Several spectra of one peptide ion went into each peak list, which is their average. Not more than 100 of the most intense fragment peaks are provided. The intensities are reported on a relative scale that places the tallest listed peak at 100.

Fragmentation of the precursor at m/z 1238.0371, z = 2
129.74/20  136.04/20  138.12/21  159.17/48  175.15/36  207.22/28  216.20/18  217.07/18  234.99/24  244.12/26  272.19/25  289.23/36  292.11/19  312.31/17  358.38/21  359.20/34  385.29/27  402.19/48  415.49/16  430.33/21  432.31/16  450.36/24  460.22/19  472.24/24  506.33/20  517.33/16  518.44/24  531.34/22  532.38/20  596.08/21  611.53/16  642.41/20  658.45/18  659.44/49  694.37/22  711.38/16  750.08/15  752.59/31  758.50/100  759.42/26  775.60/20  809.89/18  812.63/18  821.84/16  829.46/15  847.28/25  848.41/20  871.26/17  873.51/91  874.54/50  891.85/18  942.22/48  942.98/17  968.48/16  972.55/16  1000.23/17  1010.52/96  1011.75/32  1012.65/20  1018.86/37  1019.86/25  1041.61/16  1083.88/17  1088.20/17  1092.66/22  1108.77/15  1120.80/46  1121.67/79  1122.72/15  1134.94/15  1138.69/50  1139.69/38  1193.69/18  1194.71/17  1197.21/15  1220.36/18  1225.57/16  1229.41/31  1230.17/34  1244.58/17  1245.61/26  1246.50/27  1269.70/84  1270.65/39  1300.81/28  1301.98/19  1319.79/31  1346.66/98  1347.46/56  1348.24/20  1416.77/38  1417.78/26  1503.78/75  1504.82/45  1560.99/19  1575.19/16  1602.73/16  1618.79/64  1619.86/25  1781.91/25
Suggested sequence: SFGWDTYDSFMQHDVQELNR
ID confidence: secure
Not ruled out: none
Explained intensity: 51%; Bonds covered: 16 of 19; Residues the ladder does not order: S1-G3, W4-D5
Annotation: 136.04: immonium Y | 159.17: immonium W | 175.15: y1 | 207.22: a2 | 272.19: y2-NH3 | 289.23: y2 | 292.11: b3 | 385.29: y3-NH3 | 402.19: y3 | 450.36: a4 | 460.22: b4-H2O | 531.34: y4 | 642.41: y5-NH3 | 659.44: y5 | 694.37: b6 | 752.59: y12²⁺ | 758.50: y6 | 759.42: y6+i | 809.89: y13²⁺ | 829.46: a7 | 873.51: y7 | 874.54: y7+i | 942.22: y15²⁺ | 972.55: b8 | 1010.52: y8 | 1092.66: y17²⁺ | 1138.69: y9 | 1139.69: y9+i | 1229.41: precursor-H2O²⁺ | 1269.70: y10 | 1270.65: y10+i | 1416.77: y11 | 1417.78: y11+i | 1503.78: y12 | 1504.82: y12+i | 1602.73: b13 | 1618.79: y13 | 1619.86: y13+i | 1781.91: y14

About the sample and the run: The sample was obtained from Zea mays. Fragmentation mode: HCD. Expect fragment mass errors of up to 0.5 m/z.